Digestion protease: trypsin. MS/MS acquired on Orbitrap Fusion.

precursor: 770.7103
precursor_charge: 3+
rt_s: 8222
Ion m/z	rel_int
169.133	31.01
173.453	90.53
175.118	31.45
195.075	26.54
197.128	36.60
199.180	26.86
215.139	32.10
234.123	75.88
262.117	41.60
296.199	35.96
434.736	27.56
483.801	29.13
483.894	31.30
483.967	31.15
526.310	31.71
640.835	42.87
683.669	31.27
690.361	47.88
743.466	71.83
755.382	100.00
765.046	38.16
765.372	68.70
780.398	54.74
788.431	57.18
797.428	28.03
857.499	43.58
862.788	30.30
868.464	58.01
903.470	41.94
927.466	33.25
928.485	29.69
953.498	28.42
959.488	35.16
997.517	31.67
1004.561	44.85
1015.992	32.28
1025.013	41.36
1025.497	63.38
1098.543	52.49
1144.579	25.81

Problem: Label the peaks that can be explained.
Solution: 175.118 -> y1; 526.310 -> y4; 755.382 -> y6; 868.464 -> y7; 434.736 -> y7^2; 997.517 -> y8; 1098.543 -> y9; 780.398 -> y13^2; 903.470 -> y15^2; 1025.013 -> y17^2; 683.669 -> y17^3; 262.117 -> b2; 1015.992 -> y17-18^2; 234.123 -> a2; 765.046 -> parent-17^3

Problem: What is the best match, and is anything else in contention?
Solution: NFDQFVKDFATEINDHTIR - 0.99